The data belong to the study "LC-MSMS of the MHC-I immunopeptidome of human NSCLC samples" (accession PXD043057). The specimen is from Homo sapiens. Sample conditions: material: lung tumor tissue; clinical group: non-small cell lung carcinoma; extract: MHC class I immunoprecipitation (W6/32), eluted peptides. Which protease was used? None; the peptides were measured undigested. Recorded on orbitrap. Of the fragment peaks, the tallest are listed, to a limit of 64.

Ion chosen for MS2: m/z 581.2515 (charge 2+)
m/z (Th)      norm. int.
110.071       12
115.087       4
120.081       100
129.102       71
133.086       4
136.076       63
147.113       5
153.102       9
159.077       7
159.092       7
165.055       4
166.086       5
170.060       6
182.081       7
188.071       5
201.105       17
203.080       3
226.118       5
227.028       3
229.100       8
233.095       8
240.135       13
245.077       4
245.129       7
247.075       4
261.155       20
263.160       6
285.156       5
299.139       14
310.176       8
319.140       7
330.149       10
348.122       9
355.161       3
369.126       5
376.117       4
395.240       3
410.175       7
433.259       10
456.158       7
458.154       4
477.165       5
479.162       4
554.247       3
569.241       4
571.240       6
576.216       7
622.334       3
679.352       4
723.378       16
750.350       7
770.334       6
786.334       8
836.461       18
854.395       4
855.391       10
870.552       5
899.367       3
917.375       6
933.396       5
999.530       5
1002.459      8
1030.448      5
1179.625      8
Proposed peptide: FPMTMDEKY [99%]
Modified residues: none
Molecular formula: C52H76N10O16S2
Error: +0.2 ppm
Cleavages seen: 5 of 8
Source protein: Cullin-3 (CUL3, Q13618)
Location: 21-29
Taxon: Homo sapiens
Measured neutral mass: 1160.488 Da
Residues the ladder does not order: F1-P2, T4-M5, D6-E7
Peak assignments: y1 = 182.081 | y2 = 310.176 | y4 = 554.247 | y6 = 786.334 | y7 = 917.375 | b2 = 245.129 | y7-H2O = 899.367 | internal PMT = 330.149 | internal TMD = 348.122 | internal MDE = 376.117 | internal TMDE = 477.165 | internal MTMD = 479.162 | internal PMTMD = 576.216 | Imm-F = 120.081 | Imm-Y = 136.076